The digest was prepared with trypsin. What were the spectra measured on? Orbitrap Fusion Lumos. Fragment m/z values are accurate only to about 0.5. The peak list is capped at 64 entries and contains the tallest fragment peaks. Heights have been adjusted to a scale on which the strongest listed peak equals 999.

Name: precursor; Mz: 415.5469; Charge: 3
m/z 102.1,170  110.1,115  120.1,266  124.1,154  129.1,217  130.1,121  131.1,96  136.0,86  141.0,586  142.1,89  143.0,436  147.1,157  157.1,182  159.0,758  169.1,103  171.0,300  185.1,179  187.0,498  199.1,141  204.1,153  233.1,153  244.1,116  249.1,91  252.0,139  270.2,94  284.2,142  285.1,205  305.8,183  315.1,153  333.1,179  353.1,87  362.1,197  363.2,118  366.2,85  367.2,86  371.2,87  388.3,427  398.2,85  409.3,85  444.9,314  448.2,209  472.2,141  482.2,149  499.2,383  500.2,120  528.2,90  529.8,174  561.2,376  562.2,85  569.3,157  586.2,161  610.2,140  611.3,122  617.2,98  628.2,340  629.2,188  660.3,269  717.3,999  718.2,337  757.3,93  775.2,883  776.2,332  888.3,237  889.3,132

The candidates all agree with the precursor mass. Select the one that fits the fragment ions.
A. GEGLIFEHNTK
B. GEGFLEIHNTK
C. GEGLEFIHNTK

Best fit: A
Matched b and y ions per candidate: 14 for A, 8 for B and 9 for C.

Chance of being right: 0.99
Assigned peaks:
147.1  y_1
362.1  y_3
499.2  y_4
628.2  y_5
775.2  y_6
388.3  y_6^2
888.3  y_7
444.9  y_7^2
529.8  y_9^2
187.0  b_2
244.1  b_3
617.2  b_6
482.2  y_4-NH3
159.0  a_2
110.1  imm H
120.1  imm F
500.2  y_4 iso1
776.2  y_6 iso1
889.3  y_7 iso1